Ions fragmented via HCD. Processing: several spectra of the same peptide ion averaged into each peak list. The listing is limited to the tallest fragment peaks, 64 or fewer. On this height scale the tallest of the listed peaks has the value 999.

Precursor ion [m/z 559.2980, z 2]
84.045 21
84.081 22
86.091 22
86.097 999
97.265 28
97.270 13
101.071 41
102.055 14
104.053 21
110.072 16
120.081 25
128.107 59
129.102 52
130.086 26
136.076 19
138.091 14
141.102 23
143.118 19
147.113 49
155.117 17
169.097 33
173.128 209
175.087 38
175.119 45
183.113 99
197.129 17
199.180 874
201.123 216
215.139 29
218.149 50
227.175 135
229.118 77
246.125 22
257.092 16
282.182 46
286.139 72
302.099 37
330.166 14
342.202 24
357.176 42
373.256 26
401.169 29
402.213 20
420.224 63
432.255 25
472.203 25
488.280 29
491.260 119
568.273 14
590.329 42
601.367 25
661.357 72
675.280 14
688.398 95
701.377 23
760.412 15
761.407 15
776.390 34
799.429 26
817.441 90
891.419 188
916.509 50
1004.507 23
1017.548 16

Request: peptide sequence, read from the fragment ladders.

For the precursor at m/z 559.2980 in charge state 2+, the neutral mass is 1116.581 Da.

y ladder (C-terminus first), start = water + proton (19.018):
y1 147.113: +128.095 = K
y2 218.149: +71.036 = A
y(n) 420.224: +202.075 = a gap that fits A + M, or C + V, or D + S (order open)
y(n) 491.260: +71.036 = A
y(n) 590.329: +99.069 = V
y(n) 776.390: +186.061 = a gap that fits W, or A + D, or E + G (order open)
y(n) 891.419: +115.029 = D
y(n) 1004.507: +113.088 = L/I
What remains between the final y ion and the whole peptide (MH+)? 113.08 = L/I

b ladder, read from the N-terminal end, beginning with a proton (1.007):
b2 227.175: +226.168 = possibly L/I + L/I
b3 342.202: +115.027 = D

So far the sequence reads LLD[186.061 Da]VA[202.075 Da]AK, with masses in place of the unread parts. L stands for leucine or isoleucine, which have the same mass.

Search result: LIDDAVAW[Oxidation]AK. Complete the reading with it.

The gap of 186.061 is DA, calculated 186.064.
The gap of 202.075 is W[Oxidation], calculated 202.074.
Peptide mass: 1116.582 Da (calculated).

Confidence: 99%
Peak identities:
147.113	y(1)
218.149	y(2)
420.224	y(3)
491.260	y(4)
590.329	y(5)
776.390	y(7)
891.419	y(8)
1004.507	y(9)
227.175	b(2)
342.202	b(3)
129.102	y(1)-H2O
130.086	y(1)-NH3
201.123	y(2)-NH3
402.213	y(3)-H2O
199.180	a(2)
229.118	ID internal
286.139	DAV internal
302.099	DDA internal
357.176	DAVA internal
401.169	DDAV internal
84.081	imm K-NH3
86.097	imm L/I